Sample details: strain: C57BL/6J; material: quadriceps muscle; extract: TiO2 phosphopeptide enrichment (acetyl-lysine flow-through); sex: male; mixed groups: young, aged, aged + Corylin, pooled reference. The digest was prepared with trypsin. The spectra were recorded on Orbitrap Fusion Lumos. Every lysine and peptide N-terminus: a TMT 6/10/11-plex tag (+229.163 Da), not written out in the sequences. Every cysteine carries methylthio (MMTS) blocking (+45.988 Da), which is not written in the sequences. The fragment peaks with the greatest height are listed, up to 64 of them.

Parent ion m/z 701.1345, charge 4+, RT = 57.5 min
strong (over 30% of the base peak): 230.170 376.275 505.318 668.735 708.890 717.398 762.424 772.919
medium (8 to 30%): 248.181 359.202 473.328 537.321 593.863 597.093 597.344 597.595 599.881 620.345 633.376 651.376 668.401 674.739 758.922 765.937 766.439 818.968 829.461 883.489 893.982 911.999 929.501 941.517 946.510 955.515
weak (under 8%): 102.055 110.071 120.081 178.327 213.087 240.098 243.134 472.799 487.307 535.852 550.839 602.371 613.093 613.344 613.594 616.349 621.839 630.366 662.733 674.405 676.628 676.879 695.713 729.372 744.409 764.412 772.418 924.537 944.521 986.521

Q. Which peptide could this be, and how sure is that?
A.
  KAGTQELDDQIQ(+0.98)ANLPDEK (prob. 0.98)

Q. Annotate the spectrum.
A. {"717.40": "y4", "772.92": "b10^2", "708.89": "b9^2", "505.32": "y2", "376.28": "y1", "230.17": "whole tag", "651.38": "b8^2", "359.20": "y4^2", "537.32": "b6^2", "593.86": "b7^2", "829.46": "b11^2", "620.35": "y3", "893.98": "b12^2", "929.50": "b13^2", "986.52": "b14^2", "487.31": "y2-H2O", "243.13": "int EL", "102.06": "immonium E", "213.09": "int PD", "472.80": "b5^2", "944.52": "y6", "764.41": "b10-NH3^2"}

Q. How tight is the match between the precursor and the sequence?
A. Using the theoretical m/z of 701.1339, one obtains an error of +0.9 ppm.